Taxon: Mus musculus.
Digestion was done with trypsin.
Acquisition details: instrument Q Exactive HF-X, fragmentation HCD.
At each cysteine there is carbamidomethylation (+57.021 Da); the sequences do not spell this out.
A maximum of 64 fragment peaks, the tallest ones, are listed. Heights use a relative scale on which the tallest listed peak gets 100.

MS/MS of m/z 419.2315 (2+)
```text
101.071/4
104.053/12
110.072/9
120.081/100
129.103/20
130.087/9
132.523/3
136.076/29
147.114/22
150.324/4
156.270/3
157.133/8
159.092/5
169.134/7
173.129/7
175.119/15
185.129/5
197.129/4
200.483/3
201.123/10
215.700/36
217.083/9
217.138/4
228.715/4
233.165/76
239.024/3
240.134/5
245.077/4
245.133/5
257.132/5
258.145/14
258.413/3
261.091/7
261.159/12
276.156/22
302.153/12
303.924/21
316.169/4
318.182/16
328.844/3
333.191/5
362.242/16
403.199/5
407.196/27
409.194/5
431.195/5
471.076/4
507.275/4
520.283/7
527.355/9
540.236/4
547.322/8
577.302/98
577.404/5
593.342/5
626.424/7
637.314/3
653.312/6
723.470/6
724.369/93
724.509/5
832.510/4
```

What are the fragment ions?
y1 +K = 147.114 | y2 +E = 276.156 | y3 +M = 407.196 | y4 +L = 520.283 | y5 +G = 577.302 | y6 +F = 724.369 | b2 +IF = 261.159 | b3 +G = 318.182 | y1-18 = 129.103 | y1-17 = 130.087 | y2-18 = 258.145 | a2 = 233.165 | int. LM-28 = 217.138 | int. LM = 245.133 | int. ME = 261.091 | int. GLM = 302.153 | int. GLME = 431.195 | imm. M = 104.053 | imm. F = 120.081

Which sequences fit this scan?
IFGLMEK (high, 99%)

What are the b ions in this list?
b2 and b3.

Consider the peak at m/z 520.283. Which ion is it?
The peak at m/z 520.283 is assigned to y4, which represents the last 4 residues (LMEK), charge 1+.

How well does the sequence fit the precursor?
Taking 419.2306 as the calculated m/z, the error equals +2.2 ppm.